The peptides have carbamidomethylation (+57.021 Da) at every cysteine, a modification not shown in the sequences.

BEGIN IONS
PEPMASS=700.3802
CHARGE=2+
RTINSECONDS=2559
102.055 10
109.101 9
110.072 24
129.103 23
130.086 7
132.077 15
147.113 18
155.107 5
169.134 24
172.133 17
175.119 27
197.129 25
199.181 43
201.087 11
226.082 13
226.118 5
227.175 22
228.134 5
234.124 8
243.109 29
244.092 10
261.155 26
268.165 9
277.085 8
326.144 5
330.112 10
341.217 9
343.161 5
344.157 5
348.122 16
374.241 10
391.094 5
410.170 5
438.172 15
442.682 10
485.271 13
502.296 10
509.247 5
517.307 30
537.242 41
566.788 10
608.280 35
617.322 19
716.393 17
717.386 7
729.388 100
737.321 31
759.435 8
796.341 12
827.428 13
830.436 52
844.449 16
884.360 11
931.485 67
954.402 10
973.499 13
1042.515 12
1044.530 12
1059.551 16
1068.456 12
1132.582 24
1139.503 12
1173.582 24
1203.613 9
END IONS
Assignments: 175.119 -> y1 | 517.307 -> y4 | 729.388 -> y6 | 830.436 -> y7 | 931.485 -> y8 | 1059.551 -> y9 | 1173.582 -> y10 | 227.175 -> b2 | 341.217 -> b3 | 1042.515 -> y9-NH3 | 199.181 -> a2 | 326.144 -> internal NQT-H2O | 344.157 -> internal NQT
Hits:
#1 LLNQTTPDTLQR: 99%
Theoretical neutral mass: 1398.7467 Da; Error: -0.6 ppm; Intensity explained: 36%; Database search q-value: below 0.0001; From protein: [F-actin]-monooxygenase Mical (Mical, Q86BA1); Protein positions: 484-495; Organism: Drosophila melanogaster; Neutral mass: 1398.746 Da; Order not shown by the fragments: P7-D8, T9-Q11

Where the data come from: Sample from Drosophila melanogaster. Conditions of this sample: material: flight muscle. Proteins were proteolysed with trypsin. These are HCD spectra acquired on Q Exactive HF.